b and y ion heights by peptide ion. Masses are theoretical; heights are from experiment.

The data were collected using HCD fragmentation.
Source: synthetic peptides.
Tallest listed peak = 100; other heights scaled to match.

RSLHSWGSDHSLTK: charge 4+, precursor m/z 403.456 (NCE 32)
147.113	35	y1+
234.126	1	y6+++
244.140	16	b2+
247.645	49	b4++
248.160	32	y2+
291.161	23	b5++
293.171	7	y5++
350.685	1	y6++
357.224	100	b3+
361.245	8	y3+
373.181	12	y10+++
384.201	7	b6++
388.516	17	b10+++
394.201	5	y7++
412.712	5	b7++
417.527	13	b11+++
422.712	12	y8++
448.277	28	y4+
455.222	1	b12+++
488.904	1	b13+++
494.283	42	b4+
513.741	57	b9++
515.751	2	y9++
559.267	5	y10++
581.315	22	b5+
582.271	6	b10++
585.336	8	y5+
625.787	5	b11++
700.362	3	y6+
787.394	2	y7+
824.416	1	b7+
844.416	17	y8+
1026.475	5	b9+

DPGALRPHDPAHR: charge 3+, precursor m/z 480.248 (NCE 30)
175.119	12	y1+
213.087	18	b2+
240.638	9	y4++
270.108	16	b3+
298.151	3	y5++
312.178	2	y2+
341.146	10	b4+
383.215	2	y3+
415.207	2	y7++
422.725	22	b8++
454.230	3	b5+
480.268	100	y4+
493.257	9	y8++
549.799	24	y9++
585.318	22	y10++
595.295	3	y5+
610.331	1	b6+
613.829	99	y11++
632.813	1	b12++
662.355	4	y12++
829.406	4	y7+
844.442	4	b8+
959.469	1	b9+

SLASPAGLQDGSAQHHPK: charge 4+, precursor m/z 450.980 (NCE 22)
147.113	4	y1+
201.123	26	b2+
244.166	11	y2+
272.160	4	b3+
359.193	12	b4+
359.193	12	y6++
368.844	10	y10+++
381.224	5	y3+
402.709	3	y7++
406.539	9	y11+++
425.546	7	y12+++
431.220	26	y8++
456.245	11	b5+
481.576	100	y14+++
488.733	53	y9++
510.587	8	y15+++
518.283	4	y4+
527.282	4	b6+
534.266	3	y16+++
552.763	81	y10++
584.304	42	b7+
609.305	10	y11++
637.815	49	y12++
673.334	12	y13++
697.388	3	b8+
717.379	6	y6+
721.860	30	y14++
976.460	2	y9+

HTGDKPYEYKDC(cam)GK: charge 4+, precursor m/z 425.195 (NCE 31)
147.113	20	y1+
182.586	2	y3++
204.134	24	y2+
239.114	46	b2+
240.100	3	y4++
270.132	2	b5++
296.135	9	b3+
304.147	7	y5++
318.659	5	b6++
364.165	80	y3+
385.679	33	y6++
387.174	60	y9+++
400.190	6	b7++
407.196	7	b10+++
411.162	43	b4+
429.873	4	y10+++
445.539	11	b11+++
450.200	6	y7++
464.712	12	b8++
479.192	100	y4+
487.222	9	y12+++
498.882	2	b12+++
517.889	14	b13+++
520.905	15	y13+++
531.732	44	y8++
539.257	22	b5+
546.243	7	b9++
580.258	72	y9++
607.287	26	y5+
610.291	7	b10++
636.310	2	b6+
644.306	4	y10++
770.350	27	y6+
799.373	2	b7+
899.393	20	y7+
928.416	3	b8+
1062.456	14	y8+
1159.509	4	y9+

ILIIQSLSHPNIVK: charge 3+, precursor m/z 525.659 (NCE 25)
147.113	7	y1+
227.175	38	b2+
340.259	6	b3+
497.788	4	y9++
561.817	20	y10++
570.361	6	y5+
618.359	39	y11++
674.901	100	y12++
731.443	22	y13++
794.452	7	y7+
994.568	4	y9+

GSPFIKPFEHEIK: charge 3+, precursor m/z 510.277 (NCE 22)
145.061	16	b2+
147.113	3	y1+
260.197	7	y2+
450.235	2	y7++
514.282	4	y8++
526.298	1	y4+
570.824	11	y9++
635.317	4	b11++
644.358	23	y10++
692.885	100	y11++
899.462	7	y7+

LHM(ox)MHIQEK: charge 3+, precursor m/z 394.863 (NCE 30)
147.113	67	y1+
251.150	100	b2+
259.153	5	y4++
276.155	40	y2+
327.682	47	y5++
333.646	27	b5++
393.202	15	y6++
398.186	37	b3+
404.214	43	y3+
454.217	23	b7++
466.720	33	y7++
517.298	68	y4+
529.226	16	b4+
535.250	63	y8++
654.357	42	y5+
666.285	46	b5+
779.369	4	b6+
785.397	26	y6+
932.433	8	y7+

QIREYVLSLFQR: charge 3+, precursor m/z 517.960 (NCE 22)
175.119	3	y1+
225.627	3	y3++
242.150	1	b2+
282.169	7	y4++
303.178	7	y2+
325.685	12	y5++
345.682	10	b5++
382.227	27	y6++
395.216	28	b6++
398.251	1	b3+
431.761	1	y7++
450.246	65	y3+
451.758	18	b7++
495.274	15	b8++
527.294	1	b4+
551.816	4	b9++
563.330	33	y4+
625.351	1	b10++
650.362	100	y5+
655.864	4	y10++
689.380	1	b11++
690.357	22	b5+
712.406	1	y11++
763.446	39	y6+
789.425	67	b6+
862.515	2	y7+
902.509	14	b7+
989.541	7	b8+
1102.625	1	b9+